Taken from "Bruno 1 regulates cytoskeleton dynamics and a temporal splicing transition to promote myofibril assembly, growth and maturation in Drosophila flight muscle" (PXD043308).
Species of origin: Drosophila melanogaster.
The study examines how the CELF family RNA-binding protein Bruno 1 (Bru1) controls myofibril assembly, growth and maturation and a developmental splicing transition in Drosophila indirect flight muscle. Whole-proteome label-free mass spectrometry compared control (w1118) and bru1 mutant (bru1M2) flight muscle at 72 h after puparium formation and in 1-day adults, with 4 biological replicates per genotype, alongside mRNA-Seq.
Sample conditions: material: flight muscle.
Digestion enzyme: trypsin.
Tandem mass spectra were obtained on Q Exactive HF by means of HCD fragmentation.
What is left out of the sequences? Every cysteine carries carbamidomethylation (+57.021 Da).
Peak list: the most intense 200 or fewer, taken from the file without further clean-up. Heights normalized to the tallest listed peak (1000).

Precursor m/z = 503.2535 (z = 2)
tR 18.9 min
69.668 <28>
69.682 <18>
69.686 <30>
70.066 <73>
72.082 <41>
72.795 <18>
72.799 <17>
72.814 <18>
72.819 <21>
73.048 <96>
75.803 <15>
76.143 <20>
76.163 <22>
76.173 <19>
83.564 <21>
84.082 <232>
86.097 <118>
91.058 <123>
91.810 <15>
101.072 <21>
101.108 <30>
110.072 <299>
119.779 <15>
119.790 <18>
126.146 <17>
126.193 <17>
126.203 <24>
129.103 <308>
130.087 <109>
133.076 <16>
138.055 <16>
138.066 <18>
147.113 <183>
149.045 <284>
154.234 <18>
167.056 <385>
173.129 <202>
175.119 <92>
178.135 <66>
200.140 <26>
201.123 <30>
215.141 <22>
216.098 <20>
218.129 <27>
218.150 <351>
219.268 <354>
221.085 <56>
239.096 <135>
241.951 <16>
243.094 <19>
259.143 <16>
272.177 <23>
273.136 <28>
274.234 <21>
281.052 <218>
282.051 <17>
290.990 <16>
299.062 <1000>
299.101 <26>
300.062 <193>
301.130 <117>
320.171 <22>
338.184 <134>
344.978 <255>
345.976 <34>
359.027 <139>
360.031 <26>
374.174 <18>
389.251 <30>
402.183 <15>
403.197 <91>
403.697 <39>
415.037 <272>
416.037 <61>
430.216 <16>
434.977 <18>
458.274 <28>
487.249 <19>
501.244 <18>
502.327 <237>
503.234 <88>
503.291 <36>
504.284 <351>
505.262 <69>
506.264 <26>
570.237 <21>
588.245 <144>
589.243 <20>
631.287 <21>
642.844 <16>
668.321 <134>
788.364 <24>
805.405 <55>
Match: TVHYTADAK (confidence 0.99)
Monoisotopic mass: 1004.4927 Da
Mass error: -0.3 ppm
Cleavages seen: 5 of 8
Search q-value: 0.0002
Source protein: Cuticular protein 76Bc, isoform C (Cpr76Bc, Q4V6L8)
Location: 97-105
Species: Drosophila melanogaster
Peaks accounted for:
72.082 → imm V
84.082 → imm K-NH3
101.108 → imm K
110.072 → imm H
129.103 → y1-H2O
130.087 → y1-NH3
147.113 → y1
173.129 → a2
200.140 → y2-H2O
201.123 → b2
218.150 → y2
320.171 → b3-H2O
338.184 → b3
403.197 → y7 2+
403.697 → y7 2+ iso1
487.249 → y5-H2O
501.244 → b4
505.262 → y5
506.264 → y5 iso1
668.321 → y6
788.364 → b7